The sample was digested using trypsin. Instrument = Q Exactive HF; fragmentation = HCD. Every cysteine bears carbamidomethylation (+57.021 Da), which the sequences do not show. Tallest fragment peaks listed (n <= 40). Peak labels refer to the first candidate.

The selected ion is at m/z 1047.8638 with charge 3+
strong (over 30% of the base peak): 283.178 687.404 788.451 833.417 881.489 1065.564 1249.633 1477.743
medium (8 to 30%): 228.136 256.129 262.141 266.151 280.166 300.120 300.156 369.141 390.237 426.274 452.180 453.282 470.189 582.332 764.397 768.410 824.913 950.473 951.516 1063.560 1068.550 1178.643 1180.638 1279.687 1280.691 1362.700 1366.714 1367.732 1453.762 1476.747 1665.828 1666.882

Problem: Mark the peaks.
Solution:
- 262.141: y2 +DK
- 390.237: y3 +K
- 687.404: y6 +PSL
- 788.451: y7 +T
- 951.516: y8 +Y
- 1065.564: y9 +N
- 1178.643: y10 +I
- 1279.687: y11 +T
- 1366.714: y12 +S
- 1453.762: y13 +S
- 1665.828: y15 +PD
- 833.417: y15 2+
- 764.397: b8
- 950.473: b9 +W
- 1063.560: b10 +I
- 1249.633: b12 +GE
- 1362.700: b13 +I
- 1476.747: b14 +N
- 824.913: y15-NH3 2+
- 228.136: int(IN)
- 283.178: int(PGK)
- 300.120: int(PDS)
- 300.156: int(GLE)
- 426.274: int(PSLK)
- 453.282: int(PGKGL)
- 1280.691: y11 isotope
- 1477.743: b14 isotope

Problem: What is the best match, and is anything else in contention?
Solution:
#1 [-17.0265]-QAPGKGLEWIGEINPDSSTINYTPSLKDK (99%)

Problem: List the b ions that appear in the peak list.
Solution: b8, b9, b10, b12, b13 and b14.

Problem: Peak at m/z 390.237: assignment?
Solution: The peak at m/z 390.237 is the ion y3, which here means the last 3 residues (KDK), charge 1+.

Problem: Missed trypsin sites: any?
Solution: Missed after K5 and K27; count 2.

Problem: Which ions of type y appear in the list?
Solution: y2, y3, y6, y7, y8, y9, y10, y11, y12, y13 and y15.